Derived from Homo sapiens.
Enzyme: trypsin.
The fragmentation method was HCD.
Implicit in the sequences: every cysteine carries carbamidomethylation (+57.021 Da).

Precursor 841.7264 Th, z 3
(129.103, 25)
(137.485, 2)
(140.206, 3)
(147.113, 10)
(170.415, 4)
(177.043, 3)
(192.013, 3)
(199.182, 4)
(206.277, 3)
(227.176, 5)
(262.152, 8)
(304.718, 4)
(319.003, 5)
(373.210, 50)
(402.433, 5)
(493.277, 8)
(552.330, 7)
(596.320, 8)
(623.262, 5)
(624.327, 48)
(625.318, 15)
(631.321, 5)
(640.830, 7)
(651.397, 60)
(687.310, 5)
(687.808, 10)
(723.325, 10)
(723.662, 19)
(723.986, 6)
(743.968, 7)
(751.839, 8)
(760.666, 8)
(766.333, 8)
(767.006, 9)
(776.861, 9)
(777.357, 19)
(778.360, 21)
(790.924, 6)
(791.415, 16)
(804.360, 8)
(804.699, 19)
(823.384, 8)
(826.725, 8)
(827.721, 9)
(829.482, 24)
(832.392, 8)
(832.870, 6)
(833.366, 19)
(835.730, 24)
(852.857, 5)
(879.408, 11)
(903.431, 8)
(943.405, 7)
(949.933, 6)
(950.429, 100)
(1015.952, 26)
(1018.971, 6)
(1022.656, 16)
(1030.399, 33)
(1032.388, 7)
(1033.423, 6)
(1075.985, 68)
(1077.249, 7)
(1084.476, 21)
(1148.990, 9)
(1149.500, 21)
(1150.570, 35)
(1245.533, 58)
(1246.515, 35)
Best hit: ILEHMPVSNQ[Deamidated]KPDTDEAEDPEK (0.60); alternatively ILEHMPVSN[Deamidated]QKPDTDEAEDPEK (0.30)
From protein: Probable ATP-dependent RNA helicase DDX23 (DDX23, Q9BUQ8)
Position in protein: 566-587
Protein's organism: Homo sapiens
Marked peaks for the first candidate: 129.103 y1-H2O+ | 147.113 y1+ | 199.182 a2+ | 227.176 b2+ | 373.210 y3+ | 493.277 b4+ | 623.262 y11++ | 624.327 b5+ | 631.321 b11-NH3++ | 687.310 y12++ | 723.325 y19+++ | 723.662 y19+++ 13C | 751.839 y13++ | 766.333 y20+++ | 835.730 precursor-H2O+++ | 950.429 y17++ | 1015.952 y18++ | 1033.423 y9+ | 1075.985 b19++ | 1084.476 y19++ | 1148.990 y20++ | 1149.500 y20++ 13C | 1150.570 b10+ | 1245.533 y11+